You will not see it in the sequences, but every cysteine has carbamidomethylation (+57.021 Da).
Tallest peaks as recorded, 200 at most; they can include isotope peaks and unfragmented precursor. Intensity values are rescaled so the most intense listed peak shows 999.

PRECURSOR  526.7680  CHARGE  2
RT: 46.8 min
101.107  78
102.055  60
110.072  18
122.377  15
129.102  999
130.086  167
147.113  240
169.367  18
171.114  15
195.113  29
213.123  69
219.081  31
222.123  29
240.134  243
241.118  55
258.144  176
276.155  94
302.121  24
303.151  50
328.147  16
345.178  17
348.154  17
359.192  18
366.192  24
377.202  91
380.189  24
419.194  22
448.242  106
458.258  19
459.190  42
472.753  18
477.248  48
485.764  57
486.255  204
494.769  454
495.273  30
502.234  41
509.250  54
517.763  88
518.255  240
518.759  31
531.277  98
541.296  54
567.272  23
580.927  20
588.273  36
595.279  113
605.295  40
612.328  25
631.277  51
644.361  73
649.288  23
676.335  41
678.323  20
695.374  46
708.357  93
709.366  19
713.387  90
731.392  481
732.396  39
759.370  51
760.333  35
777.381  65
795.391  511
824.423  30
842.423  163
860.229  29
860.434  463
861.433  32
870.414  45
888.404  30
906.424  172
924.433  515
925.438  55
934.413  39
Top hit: KESLM[Oxidation]ATEK
Confidence: firm, 99%
Mods: oxidation on M5 | Formula: C43H77N11O17S | Intensity explained: 86% | Bonds covered: 8 of 8 | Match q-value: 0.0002 | From protein: Cytochrome c oxidase subunit 13, mitochondrial (COX13, P32799) | Position in protein: 34-42 | Precursor neutral mass: 1051.521 Da | Termini: one end was not made by the enzyme | Stretches of unproven order: none
What each peak is:
mz,ion
129.102,y1-H2O
924.433,y8
795.391,y7
731.392,y7-CH4SO
860.434,y8-CH4SO
494.769,precursor-CH4SO++
240.134,b2-H2O
518.255,precursor-NH3++
147.113,y1
258.144,b2
906.424,b8
130.086,y1-NH3
842.423,b8-CH4SO
595.279,y5
448.242,y4
531.277,y5-CH4SO
276.155,y2
708.357,y6
377.202,y3
713.387,b7-CH4SO
517.763,precursor-H2O++
101.107,a1
644.361,y6-CH4SO
777.381,b7
102.055,imm. E
241.118,b2-NH3
925.438,y8 13C
541.296,b5-CH4SO
759.370,b7-H2O
303.151,b5++
676.335,b6
605.295,b5
732.396,y7-CH4SO 13C
588.273,b5-NH3
861.433,y8-CH4SO 13C
518.759,precursor-NH3++ 13C
219.081,internal M[Oxidation]A
888.404,b8-H2O
495.273,precursor-CH4SO++ 13C
380.189,b7-H2O++
419.194,internal SLM[Oxidation]A
458.258,b4
709.366,y6 13C
359.192,y3-H2O
345.178,b3
328.147,b3-NH3

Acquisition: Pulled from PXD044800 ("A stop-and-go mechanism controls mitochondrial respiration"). Taxonomy: Saccharomyces cerevisiae. Recorded for this sample: material: mitochondria. Cleavage enzyme: trypsin. Mass spectrometer: Orbitrap Exploris 480.